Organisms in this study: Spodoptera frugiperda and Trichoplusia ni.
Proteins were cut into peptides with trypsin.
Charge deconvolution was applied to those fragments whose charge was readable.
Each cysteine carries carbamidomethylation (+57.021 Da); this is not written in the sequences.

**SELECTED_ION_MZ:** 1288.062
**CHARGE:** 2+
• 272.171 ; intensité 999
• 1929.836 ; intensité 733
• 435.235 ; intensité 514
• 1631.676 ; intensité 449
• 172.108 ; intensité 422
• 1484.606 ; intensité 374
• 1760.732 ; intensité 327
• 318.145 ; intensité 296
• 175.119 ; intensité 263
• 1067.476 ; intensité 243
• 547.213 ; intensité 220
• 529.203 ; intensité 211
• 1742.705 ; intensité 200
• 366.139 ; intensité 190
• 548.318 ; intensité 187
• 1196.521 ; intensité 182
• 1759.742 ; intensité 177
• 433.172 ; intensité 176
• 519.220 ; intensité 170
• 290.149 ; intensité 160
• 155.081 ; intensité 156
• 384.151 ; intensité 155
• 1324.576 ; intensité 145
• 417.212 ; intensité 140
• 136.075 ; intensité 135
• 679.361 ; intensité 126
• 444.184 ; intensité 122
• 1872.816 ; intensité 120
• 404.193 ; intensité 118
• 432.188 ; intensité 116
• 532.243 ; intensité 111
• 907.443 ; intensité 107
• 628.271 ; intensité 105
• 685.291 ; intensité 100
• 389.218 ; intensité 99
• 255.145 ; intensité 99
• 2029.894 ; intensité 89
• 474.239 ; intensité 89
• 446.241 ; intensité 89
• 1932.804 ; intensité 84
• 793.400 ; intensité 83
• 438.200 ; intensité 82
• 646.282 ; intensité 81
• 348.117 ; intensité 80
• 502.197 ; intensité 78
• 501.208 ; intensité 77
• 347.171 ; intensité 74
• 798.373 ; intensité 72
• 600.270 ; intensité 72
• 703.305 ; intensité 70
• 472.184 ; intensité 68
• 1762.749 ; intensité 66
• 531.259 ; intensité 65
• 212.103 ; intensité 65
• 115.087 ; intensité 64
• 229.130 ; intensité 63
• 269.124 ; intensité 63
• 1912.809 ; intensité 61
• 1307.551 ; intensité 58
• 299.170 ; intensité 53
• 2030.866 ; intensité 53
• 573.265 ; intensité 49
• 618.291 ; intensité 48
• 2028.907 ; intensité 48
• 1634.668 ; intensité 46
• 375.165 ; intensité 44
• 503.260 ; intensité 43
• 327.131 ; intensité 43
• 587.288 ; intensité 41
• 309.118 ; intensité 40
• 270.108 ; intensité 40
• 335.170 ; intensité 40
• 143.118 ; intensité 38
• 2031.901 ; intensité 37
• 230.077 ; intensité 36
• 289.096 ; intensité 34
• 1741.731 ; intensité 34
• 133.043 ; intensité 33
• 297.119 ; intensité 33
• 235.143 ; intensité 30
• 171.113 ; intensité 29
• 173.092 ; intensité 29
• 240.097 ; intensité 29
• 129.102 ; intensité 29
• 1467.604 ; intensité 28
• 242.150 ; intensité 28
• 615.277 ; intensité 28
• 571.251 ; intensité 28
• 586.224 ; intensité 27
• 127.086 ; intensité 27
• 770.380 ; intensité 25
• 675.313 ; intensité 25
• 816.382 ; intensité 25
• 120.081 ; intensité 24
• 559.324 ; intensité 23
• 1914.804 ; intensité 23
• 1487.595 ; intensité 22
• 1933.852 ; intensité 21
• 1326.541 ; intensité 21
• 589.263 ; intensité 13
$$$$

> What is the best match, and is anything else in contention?
DGGPGYVGIQFCQECNNMLYPR - 99%

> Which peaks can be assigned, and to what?
m/z 120.081: immonium F
m/z 127.086: internal GP-28
m/z 133.043: immonium C(cam)
m/z 136.075: immonium Y
m/z 143.118: internal GI-28
m/z 155.081: internal GP
m/z 171.113: internal GI
m/z 175.119: y1
m/z 212.103: internal GGP
m/z 230.077: b3
m/z 242.150: internal IQ
m/z 255.145: y2-17
m/z 269.124: internal GGPG
m/z 272.171: y2
m/z 289.096: internal CQ
m/z 299.170: internal GIQ
m/z 309.118: b4-18
m/z 318.145: internal PGY
m/z 327.131: b4
m/z 366.139: b5-18
m/z 375.165: internal GPGY
m/z 384.151: b5
m/z 389.218: internal IQF
m/z 417.212: internal PGYV
m/z 435.235: y3
m/z 446.241: internal GIQF
m/z 519.220: a6
m/z 529.203: b6-18
m/z 547.213: b6
m/z 548.318: y4
m/z 618.291: a7
m/z 628.271: b7-18
m/z 646.282: b7
m/z 675.313: a8
m/z 679.361: y5
m/z 685.291: b8-18
m/z 703.305: b8
m/z 793.400: y6
m/z 798.373: b9-18
m/z 816.382: b9
m/z 907.443: y7
m/z 1067.476: y8
m/z 1196.521: y9
m/z 1307.551: y10-17
m/z 1324.576: y10
m/z 1484.606: y11
m/z 1631.676: y12
m/z 1741.731: y13-18
m/z 1742.705: y13-17
m/z 1759.742: y13
m/z 1760.732: y13 M+1
m/z 1872.816: y14
m/z 1912.809: y15-17
m/z 1929.836: y15
m/z 2028.907: y16
m/z 2029.894: y16 M+1

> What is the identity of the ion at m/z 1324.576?
The signal at m/z 1324.576 corresponds to y10, namely the last 10 residues (QECNNMLYPR), charge 1+.

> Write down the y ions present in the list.
y1, y2, y3, y4, y5, y6, y7, y8, y9, y10, y11, y12, y13, y14, y15 and y16.